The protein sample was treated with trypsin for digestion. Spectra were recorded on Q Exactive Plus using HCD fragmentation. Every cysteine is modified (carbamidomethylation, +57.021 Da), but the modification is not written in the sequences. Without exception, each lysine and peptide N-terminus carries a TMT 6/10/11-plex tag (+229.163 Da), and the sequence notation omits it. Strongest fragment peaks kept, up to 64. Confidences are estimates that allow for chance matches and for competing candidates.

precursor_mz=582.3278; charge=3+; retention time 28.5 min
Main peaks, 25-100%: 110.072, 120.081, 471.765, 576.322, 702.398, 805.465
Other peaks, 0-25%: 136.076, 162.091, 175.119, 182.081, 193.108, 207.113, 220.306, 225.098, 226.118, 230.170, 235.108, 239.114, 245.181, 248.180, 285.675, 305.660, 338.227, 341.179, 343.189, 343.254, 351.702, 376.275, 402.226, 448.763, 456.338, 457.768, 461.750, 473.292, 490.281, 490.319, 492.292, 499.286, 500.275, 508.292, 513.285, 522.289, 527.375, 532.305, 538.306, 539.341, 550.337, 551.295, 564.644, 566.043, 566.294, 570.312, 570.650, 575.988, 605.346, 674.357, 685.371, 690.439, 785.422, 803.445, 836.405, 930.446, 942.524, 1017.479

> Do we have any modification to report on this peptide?
No, none.

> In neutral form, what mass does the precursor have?
The neutral mass is 1743.962 Da, from (m/z − 1.00728) × 3.

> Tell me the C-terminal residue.
Asparagine [N].

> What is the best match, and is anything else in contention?
LLAYDHTPDKN [0.99]

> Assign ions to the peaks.
y2 at 490.319 | y3 at 605.346 | y4 at 702.398 | y4^2+ at 351.702 | y5 at 803.445 | y5^2+ at 402.226 | b1 at 343.254 | b2 at 456.338 | b3 at 527.375 | b4 at 690.439 | b5 at 805.465 | b6 at 942.524 | b6^2+ at 471.765 | b7^2+ at 522.289 | y2-NH3 at 473.292 | y4-NH3 at 685.371 | y4-NH3^2+ at 343.189 | y6-H2O^2+ at 461.750 | b7-H2O^2+ at 513.285 | prec-H2O^3+ at 576.322 | internal-AY-CO at 207.113 | internal-AY at 235.108 | internal-HT at 239.114 | immonium H at 110.072 | immonium Y at 136.076 | whole tag at 230.170

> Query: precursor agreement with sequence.
Calculation gives m/z 582.3260, hence an error of +3.1 ppm.